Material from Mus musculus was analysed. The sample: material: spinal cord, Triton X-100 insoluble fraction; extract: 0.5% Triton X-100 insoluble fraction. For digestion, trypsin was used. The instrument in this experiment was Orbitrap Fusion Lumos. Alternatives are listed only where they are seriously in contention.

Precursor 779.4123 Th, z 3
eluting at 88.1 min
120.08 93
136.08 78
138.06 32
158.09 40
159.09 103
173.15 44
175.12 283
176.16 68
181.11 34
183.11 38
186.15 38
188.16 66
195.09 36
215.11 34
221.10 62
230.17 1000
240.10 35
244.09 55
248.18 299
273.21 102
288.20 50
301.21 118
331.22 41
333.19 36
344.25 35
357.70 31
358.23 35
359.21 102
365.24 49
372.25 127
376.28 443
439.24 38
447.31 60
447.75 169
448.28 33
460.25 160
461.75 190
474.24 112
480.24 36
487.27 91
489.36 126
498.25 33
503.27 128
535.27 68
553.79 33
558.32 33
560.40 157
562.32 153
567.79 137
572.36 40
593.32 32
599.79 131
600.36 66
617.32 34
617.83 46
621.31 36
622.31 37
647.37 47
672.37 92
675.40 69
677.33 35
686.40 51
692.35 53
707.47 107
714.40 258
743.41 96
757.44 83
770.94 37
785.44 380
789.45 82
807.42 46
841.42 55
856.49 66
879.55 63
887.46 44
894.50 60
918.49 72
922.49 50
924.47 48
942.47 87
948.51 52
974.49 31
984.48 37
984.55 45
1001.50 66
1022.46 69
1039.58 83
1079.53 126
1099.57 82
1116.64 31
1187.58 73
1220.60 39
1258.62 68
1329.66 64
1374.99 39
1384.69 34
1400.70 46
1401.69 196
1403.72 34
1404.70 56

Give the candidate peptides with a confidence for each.
[TMT6plex]-EQLNAHM[Oxidation]EVC[Carbamidomethyl]TAFAIK[TMT6plex] (very high, 99%)

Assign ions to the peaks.
immonium F: 120.08
intact tag: 230.17
a(1): 331.22
b(1): 359.21
y(1): 376.28
b(6)++: 461.75
b(2): 487.27
y(2): 489.36
b(7)++: 535.27
y(3): 560.40
a(3): 572.36
b(8)++: 599.79
b(3): 600.36
y(14)+++: 617.32
a(4): 686.40
y(4): 707.47
b(4): 714.40
a(5): 757.44
b(5): 785.44
y(6): 879.55
a(6): 894.50
b(6): 922.49
y(7): 1039.58